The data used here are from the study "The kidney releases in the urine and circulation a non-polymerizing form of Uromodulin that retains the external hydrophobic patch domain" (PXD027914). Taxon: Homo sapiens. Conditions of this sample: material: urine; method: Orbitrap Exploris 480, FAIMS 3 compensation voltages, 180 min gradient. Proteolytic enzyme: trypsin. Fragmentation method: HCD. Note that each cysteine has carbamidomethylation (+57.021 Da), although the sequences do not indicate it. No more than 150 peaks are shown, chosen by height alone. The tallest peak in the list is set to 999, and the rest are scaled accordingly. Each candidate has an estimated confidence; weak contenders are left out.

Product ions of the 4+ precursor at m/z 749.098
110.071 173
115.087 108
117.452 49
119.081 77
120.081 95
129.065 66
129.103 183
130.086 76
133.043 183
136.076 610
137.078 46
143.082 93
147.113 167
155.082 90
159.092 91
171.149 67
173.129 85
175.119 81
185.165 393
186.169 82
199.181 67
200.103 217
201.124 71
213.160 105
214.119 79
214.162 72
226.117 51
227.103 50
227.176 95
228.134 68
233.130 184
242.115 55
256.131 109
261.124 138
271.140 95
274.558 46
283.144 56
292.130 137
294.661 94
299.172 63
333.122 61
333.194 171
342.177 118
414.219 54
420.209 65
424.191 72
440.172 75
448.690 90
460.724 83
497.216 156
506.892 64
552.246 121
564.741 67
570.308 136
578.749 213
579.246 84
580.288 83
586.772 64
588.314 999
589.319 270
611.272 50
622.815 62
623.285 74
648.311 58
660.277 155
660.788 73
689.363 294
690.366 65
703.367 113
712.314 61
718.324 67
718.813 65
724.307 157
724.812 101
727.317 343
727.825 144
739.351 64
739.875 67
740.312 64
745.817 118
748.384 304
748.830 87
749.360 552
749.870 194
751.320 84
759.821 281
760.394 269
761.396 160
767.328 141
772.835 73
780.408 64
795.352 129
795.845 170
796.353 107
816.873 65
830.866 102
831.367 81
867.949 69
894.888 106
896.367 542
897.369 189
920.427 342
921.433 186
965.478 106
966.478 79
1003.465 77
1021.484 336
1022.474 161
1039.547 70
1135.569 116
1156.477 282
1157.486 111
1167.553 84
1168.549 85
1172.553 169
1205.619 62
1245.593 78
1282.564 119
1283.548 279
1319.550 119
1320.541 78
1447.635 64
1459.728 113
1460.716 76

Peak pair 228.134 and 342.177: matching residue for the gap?
Here the gap is 114.043, a match for asparagine (N) with its residue mass of 114.043.

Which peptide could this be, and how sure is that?
VQNHCQEPYYQAAAAGALTCATPGTWK
Estimated probability: 99%

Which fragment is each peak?
110.071: imm. H; 115.087: internal AA-CO; 129.065: internal AG; 129.103: y1-H2O; 130.086: y1-NH3; 133.043: imm. C(cam); 136.076: imm. Y; 137.078: imm. Y isotope; 143.082: internal AA; 147.113: y1; 155.082: internal PG; 159.092: imm. W; 200.103: internal QA; 214.119: internal AAA; 227.103: internal EP; 228.134: b2; 233.130: internal PY-CO; 256.131: internal TPG; 261.124: internal PY; 271.140: internal QAA; 292.130: internal YQ; 294.661: y5++; 333.122: internal TCA; 333.194: y2; 342.177: b3; 424.191: internal PYY; 440.172: b7-NH3++; 448.690: b7++; 460.724: y8++; 497.216: b8++; 552.246: internal PYYQ; 570.308: y5-H2O; 578.749: b9++; 579.246: b9++ isotope; 588.314: y5; 589.319: y5 isotope; 622.815: y12-H2O++; 623.285: internal PYYQA; 660.277: b10++; 689.363: y6; 690.366: y6 isotope; 724.307: b11++; 724.812: b11++ isotope; 751.320: b12-NH3++; 759.821: b12++; 760.394: y7; 761.396: y7 isotope; 767.328: b6; 795.352: b13++; 830.866: b14++; 831.367: b14++ isotope; 894.888: b16++; 896.367: b7; 897.369: b7 isotope; 920.427: y8; 921.433: y8 isotope; 1003.465: y9-H2O; 1021.484: y9; 1156.477: b9; 1157.486: b9 isotope; 1205.619: y11; 1245.593: y12-NH3; 1319.550: b10; 1447.635: y26++

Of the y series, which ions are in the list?
y1, y2, y5, y6, y7, y8, y9, y11 and y26.

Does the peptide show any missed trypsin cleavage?
Zero.

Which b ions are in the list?
b2, b3, b6, b7, b8, b9, b10, b11, b12, b13, b14 and b16.